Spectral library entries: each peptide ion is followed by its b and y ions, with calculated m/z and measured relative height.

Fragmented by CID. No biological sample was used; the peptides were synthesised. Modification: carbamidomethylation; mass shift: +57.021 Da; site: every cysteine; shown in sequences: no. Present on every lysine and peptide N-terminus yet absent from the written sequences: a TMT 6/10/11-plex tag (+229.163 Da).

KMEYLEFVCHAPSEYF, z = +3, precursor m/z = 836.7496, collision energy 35
329.150	3	y2
424.259	7	b3++
458.192	1	y3
505.705	4	y8++
562.333	8	b5++
587.428	3	b1
626.854	29	b6++
642.277	30	y5
700.388	27	b7++
713.314	9	y6
718.469	8	b2
749.837	41	y12++
847.511	2	b3
850.373	3	y7
898.467	62	b10++
933.986	100	b11++
1010.404	5	y8
1026.028	3	b13++
1090.550	21	b14++
1109.472	2	y9
1123.659	2	b5
1172.081	8	b15++
1252.701	4	b6
1256.541	2	y10
1399.770	3	b7
1498.667	7	y12
1658.869	3	b9

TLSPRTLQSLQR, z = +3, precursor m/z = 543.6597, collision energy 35
175.119	12	y1
252.150	2	y4++
303.178	5	y2
331.218	6	b1
392.748	20	b5++
416.262	6	y3
443.271	5	b6++
444.302	10	b2
499.813	5	b7++
501.296	3	y8++
503.294	25	y4
531.334	33	b3
549.823	6	y9++
563.843	21	b8++
593.339	15	y10++
607.359	46	b9++
628.387	2	b4
631.352	24	y5
649.881	40	y11++
663.901	54	b10++
727.930	100	b11++
744.436	14	y6
845.484	20	y7
1298.754	1	y11
1326.794	1	b10

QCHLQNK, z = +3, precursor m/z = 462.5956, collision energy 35
245.663	2	y2++
309.692	5	y3++
328.163	100	b3++
358.229	8	b1
366.234	16	y4++
376.276	27	y1
384.705	48	b4++
434.764	27	y5++
448.734	77	b5++
490.319	92	y2
505.756	26	b6++
514.779	11	y6++
518.259	15	b2
618.377	91	y3
655.318	79	b3
731.461	14	y4
768.402	16	b4

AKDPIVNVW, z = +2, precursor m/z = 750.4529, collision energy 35
304.166	1	y2
492.318	9	b5++
541.852	11	b6++
598.874	40	b7++
648.408	100	b8++
658.465	4	b2
727.414	16	y6
773.492	33	b3
983.629	4	b5
1082.697	6	b6
1196.740	2	b7